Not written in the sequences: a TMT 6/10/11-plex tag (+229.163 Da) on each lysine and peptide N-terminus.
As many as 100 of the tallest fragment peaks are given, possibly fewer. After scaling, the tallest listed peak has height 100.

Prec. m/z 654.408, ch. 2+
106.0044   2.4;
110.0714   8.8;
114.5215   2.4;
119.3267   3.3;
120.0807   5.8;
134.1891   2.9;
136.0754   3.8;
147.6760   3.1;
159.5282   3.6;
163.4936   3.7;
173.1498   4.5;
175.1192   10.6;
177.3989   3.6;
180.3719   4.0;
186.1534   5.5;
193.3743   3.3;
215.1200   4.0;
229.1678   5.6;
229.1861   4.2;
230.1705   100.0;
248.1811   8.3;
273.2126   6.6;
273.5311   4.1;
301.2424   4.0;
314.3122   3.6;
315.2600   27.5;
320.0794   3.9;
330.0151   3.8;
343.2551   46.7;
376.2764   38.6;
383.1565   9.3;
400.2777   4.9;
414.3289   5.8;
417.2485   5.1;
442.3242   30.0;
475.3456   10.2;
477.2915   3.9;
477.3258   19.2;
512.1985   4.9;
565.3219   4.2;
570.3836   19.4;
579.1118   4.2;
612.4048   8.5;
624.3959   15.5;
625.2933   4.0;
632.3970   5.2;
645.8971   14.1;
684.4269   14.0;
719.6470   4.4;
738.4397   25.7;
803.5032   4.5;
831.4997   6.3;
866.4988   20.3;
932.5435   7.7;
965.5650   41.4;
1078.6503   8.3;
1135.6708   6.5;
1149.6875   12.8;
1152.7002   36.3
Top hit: IVQNFTK (0.99)
Modified residues: only the fixed ones | Explained intensity: 64% | Backbone bonds with an ion: 6 of 6 | Precursor neutral mass: 1306.801 Da
Explained peaks: [(376.2764, "y1"), (477.3258, "y2"), (624.3959, "y3"), (738.4397, "y4"), (866.4988, "y5"), (965.5650, "y6"), (343.2551, "b1"), (442.3242, "b2"), (570.3836, "b3"), (684.4269, "b4"), (831.4997, "b5"), (932.5435, "b6"), (315.2600, "a1"), (414.3289, "a2"), (803.5032, "a5"), (645.8971, "prec-NH3++"), (120.0807, "immonium F"), (230.1705, "whole tag")]

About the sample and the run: Taxon: Canis lupus familiaris. Experimental condition: strain: MDCK-II. The proteins had been digested by trypsin. Data were collected on Orbitrap Fusion Lumos.